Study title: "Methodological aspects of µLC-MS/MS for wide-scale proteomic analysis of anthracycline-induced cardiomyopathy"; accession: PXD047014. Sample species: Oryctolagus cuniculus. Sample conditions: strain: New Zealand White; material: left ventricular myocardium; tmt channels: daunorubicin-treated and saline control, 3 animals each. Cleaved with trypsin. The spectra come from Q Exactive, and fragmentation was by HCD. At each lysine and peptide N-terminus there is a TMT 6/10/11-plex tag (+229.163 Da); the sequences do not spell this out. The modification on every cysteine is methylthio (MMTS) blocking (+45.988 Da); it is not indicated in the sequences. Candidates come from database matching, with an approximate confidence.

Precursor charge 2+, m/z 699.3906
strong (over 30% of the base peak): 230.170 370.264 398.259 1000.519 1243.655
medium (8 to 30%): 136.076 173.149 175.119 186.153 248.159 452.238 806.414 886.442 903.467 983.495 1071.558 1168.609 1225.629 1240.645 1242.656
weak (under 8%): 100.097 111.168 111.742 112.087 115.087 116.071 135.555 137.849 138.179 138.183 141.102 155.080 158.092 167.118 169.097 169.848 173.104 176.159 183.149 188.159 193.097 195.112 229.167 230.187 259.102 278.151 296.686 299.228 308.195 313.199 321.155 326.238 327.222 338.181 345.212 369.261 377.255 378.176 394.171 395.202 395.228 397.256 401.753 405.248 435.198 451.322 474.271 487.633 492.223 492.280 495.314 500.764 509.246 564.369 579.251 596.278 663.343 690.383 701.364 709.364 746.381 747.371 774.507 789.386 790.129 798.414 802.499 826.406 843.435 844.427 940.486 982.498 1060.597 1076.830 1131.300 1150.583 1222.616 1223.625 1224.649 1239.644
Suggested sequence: PAPPPISGGGYR [confident]
Calculated monoisotopic mass: 1396.7666 Da | Precursor error: +0.0 ppm | Cleavages seen: 10 of 11
Interpreted peaks: 230.170 whole tag; 398.259 b2; 1000.519 y10; 370.264 a2; 903.467 y9; 175.119 y1; 983.495 y10-NH3; 136.076 immonium Y; 806.414 y8; 1071.558 y11; 886.442 y9-NH3; 452.238 y9++; 405.248 int(PPPI); 495.314 b3; 158.092 y1-NH3; 321.155 y2-NH3; 327.222 b1; 500.764 y10++; 195.112 int(PP); 1060.597 b10; 596.278 y6; 378.176 y3-NH3; 492.280 int(PPPIS); 112.087 immonium R-NH3; 509.246 y5; 789.386 y8-NH3; 167.118 int(PP-CO); 169.097 int(AP); 141.102 int(AP-CO); 308.195 int(PPI); 338.181 y2; 690.383 p-H2O++; 395.228 int(PPIS); 774.507 a6; 802.499 b6; 435.198 y4-NH3; 395.202 y3; 579.251 y6-NH3; 299.228 a1; 709.364 y7; 259.102 int(SGGG); 492.223 y5-NH3